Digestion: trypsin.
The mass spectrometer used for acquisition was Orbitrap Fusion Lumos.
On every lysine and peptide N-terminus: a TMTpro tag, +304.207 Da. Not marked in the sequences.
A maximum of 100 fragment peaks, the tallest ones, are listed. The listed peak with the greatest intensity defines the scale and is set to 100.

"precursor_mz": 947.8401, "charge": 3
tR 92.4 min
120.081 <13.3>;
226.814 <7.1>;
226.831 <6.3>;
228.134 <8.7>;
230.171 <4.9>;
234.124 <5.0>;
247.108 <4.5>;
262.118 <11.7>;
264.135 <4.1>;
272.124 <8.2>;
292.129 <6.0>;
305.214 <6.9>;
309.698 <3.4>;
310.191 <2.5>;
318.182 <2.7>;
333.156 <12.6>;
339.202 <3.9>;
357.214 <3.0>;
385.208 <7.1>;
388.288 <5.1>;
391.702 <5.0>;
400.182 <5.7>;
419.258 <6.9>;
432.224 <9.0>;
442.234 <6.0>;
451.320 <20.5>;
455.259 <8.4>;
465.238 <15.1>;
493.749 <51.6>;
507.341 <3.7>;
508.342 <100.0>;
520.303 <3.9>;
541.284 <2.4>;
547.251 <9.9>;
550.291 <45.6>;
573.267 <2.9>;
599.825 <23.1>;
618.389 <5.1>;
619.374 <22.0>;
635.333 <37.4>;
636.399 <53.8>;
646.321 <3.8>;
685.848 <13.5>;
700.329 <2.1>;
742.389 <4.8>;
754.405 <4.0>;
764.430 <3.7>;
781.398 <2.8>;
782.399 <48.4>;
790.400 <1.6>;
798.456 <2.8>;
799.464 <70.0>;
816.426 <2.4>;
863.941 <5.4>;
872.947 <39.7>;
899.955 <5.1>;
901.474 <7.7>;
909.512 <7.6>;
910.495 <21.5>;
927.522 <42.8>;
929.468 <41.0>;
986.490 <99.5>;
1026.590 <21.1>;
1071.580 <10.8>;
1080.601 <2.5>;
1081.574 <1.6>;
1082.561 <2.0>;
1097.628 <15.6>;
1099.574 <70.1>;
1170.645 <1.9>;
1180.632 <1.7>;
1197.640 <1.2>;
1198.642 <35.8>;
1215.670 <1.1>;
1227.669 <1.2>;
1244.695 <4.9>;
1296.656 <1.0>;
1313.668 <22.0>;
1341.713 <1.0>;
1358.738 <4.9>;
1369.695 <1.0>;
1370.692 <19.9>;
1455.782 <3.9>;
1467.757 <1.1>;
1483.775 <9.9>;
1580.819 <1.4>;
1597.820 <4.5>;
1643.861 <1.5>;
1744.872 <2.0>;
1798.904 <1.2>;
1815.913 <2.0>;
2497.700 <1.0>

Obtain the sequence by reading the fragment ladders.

Neutral mass 2840.498 Da (precursor m/z 947.8401, 3+).

From the C-terminus, the y series, with water plus one proton (19.018) as its origin:
y1 451.320: +432.302 = K(+304.21)
y2 508.342: +57.022 = G
y3 636.399: +128.057 = Q
y4 799.464: +163.065 = Y
y5 927.522: +128.058 = Q
y6 1026.590: +99.068 = V
y7 1097.628: +71.038 = A
y8 1244.695: +147.067 = F
y9 1358.738: +114.043 = N
y(n) 1643.861: +285.123 = a gap (residues unknown)
The gap from the last y ion to the whole peptide (MH+) is 1197.64, which corresponds to a gap (residues unknown)

From a start of one proton (1.007), the b ions read from the N-terminal end:
b1 419.258: +418.251 = N with the terminal +304.21
b2 520.303: +101.045 = T
b3 635.333: +115.030 = D
b4 782.399: +147.066 = F
b5 929.468: +147.069 = F
b6 986.490: +57.022 = G
b7 1099.574: +113.084 = L/I
b8 1198.642: +99.068 = V
b9 1313.668: +115.026 = D
b10 1370.692: +57.024 = G
b11 1483.775: +113.083 = L/I
b12 1597.820: +114.045 = N
b13 1744.872: +147.052 = F
b14 1815.913: +71.041 = A

The peptide assignment is NTDFFGLVDGLNFAVQYQGK, for which the calculated mass is 2840.499 Da. Note that the steps do not separate L from I.

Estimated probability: 0.99
Peaks accounted for:
| m/z | ion |
|---|---|
| 120.081 | imm F |
| 228.134 | int. LN |
| 234.124 | int. NF-CO |
| 262.118 | int. NF |
| 264.135 | int. QY-CO |
| 272.124 | int. VDG |
| 292.129 | int. QY |
| 305.214 | cleaved tag |
| 310.191 | y3-NH3++ |
| 318.182 | int. FGL |
| 333.156 | int. NFA |
| 385.208 | int. GLVD |
| 400.182 | int. DGLN |
| 419.258 | b1 |
| 432.224 | int. GLNF |
| 451.320 | y1 |
| 508.342 | y2 |
| 520.303 | b2 |
| 618.389 | y3-H2O |
| 619.374 | y3-NH3 |
| 635.333 | b3 |
| 636.399 | y3 |
| 754.405 | a4 |
| 782.399 | b4 |
| 799.464 | y4 |
| 901.474 | a5 |
| 910.495 | y5-NH3 |
| 927.522 | y5 |
| 929.468 | b5 |
| 986.490 | b6 |
| 1026.590 | y6 |
| 1071.580 | a7 |
| 1080.601 | y7-NH3 |
| 1097.628 | y7 |
| 1099.574 | b7 |
| 1170.645 | a8 |
| 1180.632 | b8-H2O |
| 1198.642 | b8 |
| 1227.669 | y8-NH3 |
| 1244.695 | y8 |
| 1313.668 | b9 |
| 1341.713 | y9-NH3 |
| 1358.738 | y9 |
| 1370.692 | b10 |
| 1455.782 | a11 |
| 1483.775 | b11 |
| 1597.820 | b12 |
| 1643.861 | y12 |
| 1744.872 | b13 |
| 1798.904 | b14-NH3 |
| 1815.913 | b14 |